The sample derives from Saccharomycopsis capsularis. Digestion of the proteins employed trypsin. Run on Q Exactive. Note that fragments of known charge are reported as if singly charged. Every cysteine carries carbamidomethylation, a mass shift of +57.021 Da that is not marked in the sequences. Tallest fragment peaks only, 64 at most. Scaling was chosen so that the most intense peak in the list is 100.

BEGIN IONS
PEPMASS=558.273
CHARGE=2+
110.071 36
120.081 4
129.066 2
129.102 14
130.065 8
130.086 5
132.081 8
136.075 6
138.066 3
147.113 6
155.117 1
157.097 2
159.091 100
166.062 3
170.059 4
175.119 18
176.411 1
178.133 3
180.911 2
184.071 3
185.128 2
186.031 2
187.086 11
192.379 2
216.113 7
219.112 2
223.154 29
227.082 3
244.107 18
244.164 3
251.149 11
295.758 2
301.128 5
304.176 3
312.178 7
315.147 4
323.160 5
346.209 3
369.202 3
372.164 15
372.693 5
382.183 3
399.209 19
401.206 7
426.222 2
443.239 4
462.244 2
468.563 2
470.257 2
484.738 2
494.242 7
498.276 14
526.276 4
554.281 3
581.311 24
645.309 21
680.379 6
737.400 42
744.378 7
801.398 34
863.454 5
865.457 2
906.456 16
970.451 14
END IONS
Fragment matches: H immonium at 110.071; b2 at 129.066; int. GV-CO at 129.102; int. GV at 157.097; W immonium at 159.091; y1 at 175.119; int. GW-CO at 216.113; int. GW at 244.107; int. GWG at 301.128; y2 at 312.178; b3 at 315.147; y5^2+ at 323.160; b4 at 372.164; y6^2+ at 372.693; y3-NH3 at 382.183; y3 at 399.209; y7^2+ at 401.206; y8-CH4SO^2+ at 462.244; y8^2+ at 494.242; y4 at 498.276; parent-CH4SO^2+ at 526.276; y5-CH4SO at 581.311; y5 at 645.309; y6-CH4SO at 680.379; y7-CH4SO at 737.400; y6 at 744.378; y7 at 801.398; y8-NH3 at 970.451
Top hit: AGWGVM[+15.9949]VSHR
Reliability: 0.99
Mods: oxidation on M6 | Elemental formula: C48H74N16O13S | Calculated mass: 1114.5342 Da | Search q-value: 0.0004 | Neutral mass: 1114.531 Da | Stretches of unproven order: A1-G2